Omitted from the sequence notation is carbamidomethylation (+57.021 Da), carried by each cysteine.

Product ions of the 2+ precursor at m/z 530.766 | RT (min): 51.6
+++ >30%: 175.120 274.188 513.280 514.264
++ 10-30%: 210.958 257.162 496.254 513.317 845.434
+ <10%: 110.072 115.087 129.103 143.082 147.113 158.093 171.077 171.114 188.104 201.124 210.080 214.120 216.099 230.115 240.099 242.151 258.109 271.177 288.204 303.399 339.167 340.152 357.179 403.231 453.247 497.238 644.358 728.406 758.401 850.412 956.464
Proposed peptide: NTSNMPVAAR 0.99
Mods: none; Chemical formula: C42H73N15O15S; Theoretical neutral mass: 1059.5131 Da; Cleavages seen: 5 of 9; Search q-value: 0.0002; Precursor neutral mass: 1059.517 Da; Termini: one end was not made by the enzyme
Peak annotations:
m/z 158.093: y1-NH3
m/z 175.120: y1
m/z 188.104: a2
m/z 216.099: b2
m/z 242.151: internal-VAA
m/z 257.162: y5 2+
m/z 513.317: y5
m/z 644.358: y6
m/z 758.401: y7
m/z 845.434: y8

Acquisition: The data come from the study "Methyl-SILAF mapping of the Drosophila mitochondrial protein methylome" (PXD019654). Sample source (organism): Drosophila melanogaster. The enzyme used for digestion was trypsin. Ion dissociation was performed by HCD.